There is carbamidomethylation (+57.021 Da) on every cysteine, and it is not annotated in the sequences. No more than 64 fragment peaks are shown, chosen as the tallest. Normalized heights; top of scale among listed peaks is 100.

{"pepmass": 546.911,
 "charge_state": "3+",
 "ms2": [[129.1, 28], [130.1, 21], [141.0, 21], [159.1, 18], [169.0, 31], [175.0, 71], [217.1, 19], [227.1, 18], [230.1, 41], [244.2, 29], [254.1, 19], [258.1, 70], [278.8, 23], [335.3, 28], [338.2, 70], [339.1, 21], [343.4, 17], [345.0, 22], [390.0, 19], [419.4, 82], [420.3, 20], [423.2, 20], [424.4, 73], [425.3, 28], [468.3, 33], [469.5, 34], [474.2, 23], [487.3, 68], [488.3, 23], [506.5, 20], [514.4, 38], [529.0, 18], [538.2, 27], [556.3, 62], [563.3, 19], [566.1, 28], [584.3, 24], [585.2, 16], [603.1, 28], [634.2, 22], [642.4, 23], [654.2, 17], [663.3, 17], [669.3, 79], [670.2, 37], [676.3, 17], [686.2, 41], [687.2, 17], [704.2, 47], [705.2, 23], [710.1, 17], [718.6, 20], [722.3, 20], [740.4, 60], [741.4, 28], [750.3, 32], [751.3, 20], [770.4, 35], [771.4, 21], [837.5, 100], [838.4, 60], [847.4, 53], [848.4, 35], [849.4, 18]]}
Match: PCSEETPAIS(+79.97)PSKR
Reliability: 0.99
Could also be: none
Modified residues: phosphorylation on S10 | Elemental formula: C64H108N19O27PS | Calculated mass: 1637.7120 Da | Share of listed intensity explained: 38% | Residues whose order the peaks leave open: P1-C2, P7-I9, P11-K13
Fragment assignments: y1 at 175.0 | a2 at 230.1 | y4++ at 244.2 | b2 at 258.1 | y6-H3PO4++ at 335.3 | b3 at 345.0 | y8-H3PO4++ or y7++ at 419.4 | y8++ at 468.3 | b4 at 474.2 | y4 at 487.3 | y4 M+1 at 488.3 | parent-H3PO4+++ at 514.4 | y5-H3PO4 at 556.3 | b5 at 603.1 | y12-H3PO4++ at 642.4 | y5 at 654.2 | a6 at 676.3 | b6-H2O at 686.2 | b6-H2O M+1 at 687.2 | b6 at 704.2 | b6 M+1 at 705.2

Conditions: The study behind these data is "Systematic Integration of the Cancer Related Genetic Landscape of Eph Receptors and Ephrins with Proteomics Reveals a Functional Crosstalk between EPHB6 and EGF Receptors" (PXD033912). Species: Homo sapiens. Data were collected on Orbitrap Fusion. The fragment scans are low resolution (about ±0.5 m/z).